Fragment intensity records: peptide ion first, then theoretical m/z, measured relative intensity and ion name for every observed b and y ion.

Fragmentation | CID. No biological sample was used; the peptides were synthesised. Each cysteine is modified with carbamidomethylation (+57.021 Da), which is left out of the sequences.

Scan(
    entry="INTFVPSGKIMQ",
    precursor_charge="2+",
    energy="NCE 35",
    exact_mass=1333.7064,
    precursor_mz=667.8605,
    msms=[(1188.645, 12, "b(11)"), (1107.587, 4, "y(10)"), (1057.604, 5, "b(10)"), (1006.539, 5, "y(9)"), (944.520, 1, "b(9)"), (859.471, 13, "y(8)"), (760.402, 100, "y(7)"), (759.404, 1, "b(7)"), (594.826, 9, "b(11)++"), (576.317, 7, "y(5)"), (575.319, 27, "b(5)"), (554.297, 1, "y(10)++"), (529.306, 2, "b(10)++"), (476.250, 2, "b(4)"), (329.182, 2, "b(3)"), (278.117, 2, "y(2)")]
)

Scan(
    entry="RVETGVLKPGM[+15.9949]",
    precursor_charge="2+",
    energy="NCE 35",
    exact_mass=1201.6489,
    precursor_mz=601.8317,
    msms=[(883.536, 100, "b(8)"), (818.444, 3, "y(8)"), (755.441, 16, "b(7)"), (642.357, 5, "b(6)"), (561.307, 7, "y(5)"), (543.289, 2, "b(5)"), (519.309, 4, "b(10)++"), (490.798, 5, "b(9)++"), (486.267, 1, "b(4)"), (448.222, 5, "y(4)"), (442.272, 2, "b(8)++"), (385.219, 4, "b(3)"), (320.127, 38, "y(3)"), (256.177, 10, "b(2)"), (223.075, 5, "y(2)")]
)

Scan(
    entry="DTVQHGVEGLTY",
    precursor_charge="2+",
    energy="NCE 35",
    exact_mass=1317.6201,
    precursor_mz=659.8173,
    msms=[(1137.553, 13, "b(11)"), (1036.506, 77, "b(10)"), (1003.484, 2, "y(9)"), (923.422, 5, "b(9)"), (875.426, 2, "y(8)"), (866.400, 24, "b(8)"), (738.367, 7, "y(7)"), (737.358, 27, "b(7)"), (638.289, 1, "b(6)"), (582.277, 19, "y(5)"), (581.268, 2, "b(5)"), (569.280, 100, "b(11)++"), (551.780, 3, "y(10)++"), (518.757, 13, "b(10)++"), (502.246, 1, "y(9)++"), (453.234, 7, "y(4)"), (444.209, 2, "b(4)"), (396.213, 2, "y(3)"), (283.129, 38, "y(2)")]
)

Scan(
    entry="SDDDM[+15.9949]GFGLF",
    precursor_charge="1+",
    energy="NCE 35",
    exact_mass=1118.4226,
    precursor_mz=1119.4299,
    msms=[(954.351, 100, "b(9)"), (917.371, 4, "y(8)"), (841.267, 10, "b(8)"), (802.344, 3, "y(7)"), (784.245, 29, "b(7)"), (687.317, 6, "y(6)"), (637.177, 7, "b(6)"), (580.156, 5, "b(5)"), (540.282, 2, "y(5)")]
)

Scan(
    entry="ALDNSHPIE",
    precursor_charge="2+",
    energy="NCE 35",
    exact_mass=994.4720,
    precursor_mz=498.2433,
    msms=[(924.442, 1, "y(8)"), (848.426, 22, "b(8)"), (811.358, 100, "y(7)"), (696.331, 15, "y(6)"), (638.289, 13, "b(6)"), (582.288, 10, "y(5)"), (462.725, 14, "y(8)++"), (424.717, 18, "b(8)++"), (414.198, 4, "b(4)"), (406.183, 4, "y(7)++"), (358.197, 14, "y(3)"), (300.155, 9, "b(3)"), (185.128, 27, "b(2)"), (148.060, 5, "y(1)")]
)

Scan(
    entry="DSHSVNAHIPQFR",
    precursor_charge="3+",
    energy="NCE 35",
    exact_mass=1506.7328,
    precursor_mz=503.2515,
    msms=[(961.449, 1, "b(9)"), (848.365, 9, "b(8)"), (797.442, 2, "y(6)"), (711.306, 6, "b(7)"), (696.860, 8, "y(12)++"), (667.318, 2, "b(12)++"), (660.383, 13, "y(5)"), (653.344, 7, "y(11)++"), (640.269, 3, "b(6)"), (593.784, 18, "b(11)++"), (584.815, 20, "y(10)++"), (547.299, 100, "y(4)"), (541.299, 5, "y(9)++"), (526.226, 1, "b(5)"), (491.764, 22, "y(8)++"), (481.228, 80, "b(9)++"), (450.246, 4, "y(3)"), (434.743, 3, "y(7)++"), (427.157, 8, "b(4)"), (424.686, 95, "b(8)++"), (399.224, 3, "y(6)++"), (356.156, 4, "b(7)++"), (340.125, 3, "b(3)"), (330.695, 2, "y(5)++"), (322.187, 6, "y(2)"), (274.153, 6, "y(4)++"), (175.119, 2, "y(1)")]
)

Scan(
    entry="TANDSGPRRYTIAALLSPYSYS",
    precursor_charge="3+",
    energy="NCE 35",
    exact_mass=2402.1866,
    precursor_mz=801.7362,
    msms=[(1151.577, 1, "y(21)++"), (1149.579, 5, "b(21)++"), (1116.058, 3, "y(20)++"), (1071.536, 1, "y(10)"), (1068.048, 58, "b(20)++"), (1059.037, 63, "y(19)++"), (1024.532, 40, "b(19)++"), (1001.523, 4, "y(18)++"), (1000.499, 2, "y(9)"), (929.461, 4, "y(8)"), (894.474, 100, "b(17)++"), (850.958, 99, "b(16)++"), (816.377, 2, "y(7)"), (794.416, 3, "b(15)++"), (737.873, 15, "b(14)++"), (703.293, 30, "y(6)"), (702.355, 3, "b(13)++"), (666.836, 4, "b(12)++"), (616.261, 18, "y(5)"), (269.113, 2, "y(2)")]
)

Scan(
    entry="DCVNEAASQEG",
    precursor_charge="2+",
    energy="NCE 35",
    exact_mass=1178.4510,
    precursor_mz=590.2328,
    msms=[(975.384, 11, "b(9)"), (847.325, 9, "b(8)"), (805.332, 15, "y(8)"), (760.293, 100, "b(7)"), (691.289, 8, "y(7)"), (689.256, 36, "b(6)"), (618.219, 43, "b(5)"), (562.247, 56, "y(6)"), (491.210, 39, "y(5)"), (489.176, 10, "b(4)"), (420.173, 90, "y(4)"), (375.133, 8, "b(3)"), (333.140, 5, "y(3)"), (276.065, 3, "b(2)"), (205.082, 4, "y(2)")]
)

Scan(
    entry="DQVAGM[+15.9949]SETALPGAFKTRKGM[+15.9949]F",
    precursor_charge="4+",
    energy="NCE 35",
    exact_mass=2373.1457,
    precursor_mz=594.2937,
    msms=[(1006.415, 3, "b(10)"), (878.956, 5, "y(16)++"), (835.440, 3, "y(15)++"), (770.919, 26, "y(14)++"), (737.030, 1, "b(21)+++"), (720.395, 6, "y(13)++"), (711.027, 100, "y(20)+++"), (705.287, 26, "b(7)"), (688.018, 1, "b(20)+++"), (684.876, 7, "y(12)++"), (678.005, 77, "y(19)+++"), (654.339, 26, "y(5)"), (635.318, 1, "y(17)+++"), (628.334, 28, "y(11)++"), (618.255, 2, "b(6)"), (579.808, 2, "y(10)++"), (557.296, 1, "y(15)+++"), (551.297, 2, "y(9)++"), (514.282, 3, "y(14)+++"), (419.225, 5, "y(11)+++"), (414.198, 3, "b(4)"), (344.188, 1, "y(8)+++"), (343.161, 7, "b(3)"), (244.093, 14, "b(2)")]
)

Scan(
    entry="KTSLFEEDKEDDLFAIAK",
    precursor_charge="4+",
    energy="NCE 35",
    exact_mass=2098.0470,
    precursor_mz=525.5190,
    msms=[(884.917, 4, "b(15)++"), (849.399, 12, "b(14)++"), (777.451, 23, "y(7)"), (775.865, 81, "b(13)++"), (761.867, 11, "y(13)++"), (719.323, 100, "b(12)++"), (706.377, 2, "b(6)"), (697.346, 12, "y(12)++"), (662.424, 4, "y(6)"), (661.809, 1, "b(11)++"), (657.658, 1, "y(17)+++"), (651.654, 2, "b(17)+++"), (632.825, 3, "y(11)++"), (627.975, 3, "b(16)+++"), (604.296, 1, "b(10)++"), (590.281, 14, "b(15)+++"), (577.334, 5, "b(5)"), (575.311, 1, "y(10)++"), (566.602, 13, "b(14)+++"), (557.270, 4, "y(14)+++"), (549.340, 40, "y(5)"), (517.579, 4, "b(13)+++"), (511.264, 2, "y(9)++"), (508.247, 17, "y(13)+++"), (479.884, 8, "b(12)+++"), (475.727, 2, "b(8)++"), (465.233, 2, "y(12)+++"), (430.266, 7, "b(4)"), (418.213, 3, "b(7)++"), (403.200, 8, "b(10)+++"), (402.271, 33, "y(4)"), (353.692, 3, "b(6)++"), (331.234, 14, "y(3)"), (289.171, 2, "b(5)++"), (275.173, 18, "y(5)++"), (218.150, 2, "y(2)"), (201.639, 2, "y(4)++")]
)